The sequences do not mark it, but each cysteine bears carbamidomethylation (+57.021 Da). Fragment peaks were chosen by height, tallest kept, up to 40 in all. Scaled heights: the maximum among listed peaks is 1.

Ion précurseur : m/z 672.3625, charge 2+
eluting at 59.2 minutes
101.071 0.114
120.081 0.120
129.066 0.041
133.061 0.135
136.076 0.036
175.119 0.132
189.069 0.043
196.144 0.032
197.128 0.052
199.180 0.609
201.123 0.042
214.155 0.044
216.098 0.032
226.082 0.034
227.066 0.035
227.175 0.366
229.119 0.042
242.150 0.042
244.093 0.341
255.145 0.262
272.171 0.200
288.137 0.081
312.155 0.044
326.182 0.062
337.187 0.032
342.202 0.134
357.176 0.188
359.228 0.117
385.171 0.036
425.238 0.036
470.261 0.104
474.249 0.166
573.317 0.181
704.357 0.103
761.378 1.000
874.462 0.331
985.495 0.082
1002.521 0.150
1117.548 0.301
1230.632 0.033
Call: LLDQIGMVMAPR (99%)
Mods: none
Precursor mass error: +0.2 ppm
Explained intensity: 87%
Cleavages seen: 10 of 11
Assignments:
- 101.071: imm(Q)
- 175.119: y1
- 189.069: GM internal
- 199.180: a2
- 201.123: LD-CO internal
- 214.155: QI-CO internal
- 216.098: DQ-CO internal
- 227.175: b2
- 229.119: LD internal
- 242.150: QI internal
- 244.093: DQ internal
- 255.145: y2-NH3
- 272.171: y2
- 288.137: GMV internal
- 326.182: y3-NH3
- 342.202: b3
- 357.176: LDQ internal
- 470.261: b4
- 474.249: y4
- 573.317: y5
- 704.357: y6
- 761.378: y7
- 874.462: y8
- 985.495: y9-NH3
- 1002.521: y9
- 1117.548: y10
- 1230.632: y11

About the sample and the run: The sample is from Synechococcus elongatus PCC 7942 = FACHB-805. Conditions of this sample: strain: PCC 7942; material: isolated thylakoid membranes; genotype: wild type; medium: BG11; treatment: growth light (40 µmol photons m-2 s-1); time: 14 days. Digestion protease: trypsin. Instrument of acquisition: Q Exactive.